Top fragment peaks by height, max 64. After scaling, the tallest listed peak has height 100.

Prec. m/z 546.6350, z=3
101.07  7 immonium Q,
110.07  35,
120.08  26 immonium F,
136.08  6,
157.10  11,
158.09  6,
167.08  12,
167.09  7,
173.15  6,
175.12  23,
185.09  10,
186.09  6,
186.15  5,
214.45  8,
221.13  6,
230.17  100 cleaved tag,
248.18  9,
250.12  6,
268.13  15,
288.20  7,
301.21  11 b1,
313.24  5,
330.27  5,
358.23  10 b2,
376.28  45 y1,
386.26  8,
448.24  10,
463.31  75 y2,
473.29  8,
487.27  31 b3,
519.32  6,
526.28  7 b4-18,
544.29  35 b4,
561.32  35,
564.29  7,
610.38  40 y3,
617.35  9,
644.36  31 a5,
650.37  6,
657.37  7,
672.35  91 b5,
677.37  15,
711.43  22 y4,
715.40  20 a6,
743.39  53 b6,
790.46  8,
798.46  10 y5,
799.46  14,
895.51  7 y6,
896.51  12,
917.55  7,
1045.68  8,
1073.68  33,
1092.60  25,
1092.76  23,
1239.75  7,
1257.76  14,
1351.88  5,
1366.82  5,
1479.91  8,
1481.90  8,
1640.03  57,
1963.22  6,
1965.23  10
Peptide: (tmt)-AGEGQAPSTFSK(tmt) - 99%
Theoretical neutral mass: 1636.8826 Da | Precursor mass error: +0.3 ppm | Matched intensity: 53% | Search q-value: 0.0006 | Protein: Lysine-specific demethylase 4B (KDM4B, O94953) | Measured neutral mass: 1636.883 Da | Order taken from the database: none

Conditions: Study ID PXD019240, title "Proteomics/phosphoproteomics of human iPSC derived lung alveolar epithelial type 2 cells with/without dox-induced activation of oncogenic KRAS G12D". This one is from Homo sapiens. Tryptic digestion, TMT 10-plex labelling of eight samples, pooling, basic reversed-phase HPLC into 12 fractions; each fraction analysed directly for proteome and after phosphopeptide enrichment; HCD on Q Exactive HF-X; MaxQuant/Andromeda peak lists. Experimental condition: strain: iPSC line with NKX2-1 GFP and SFTPC tdTomato reporters; material: iPSC-derived alveolar epithelial type 2 cells; genotype: doxycycline-inducible KRAS G12D in AAVS1; extract: whole proteome; tmt mix: doxycycline vs vehicle. Digestion: trypsin. Analysis was carried out on Q Exactive HF-X. Peaks come from MaxQuant's processed lists, in which most multiply charged fragments are given as 1+.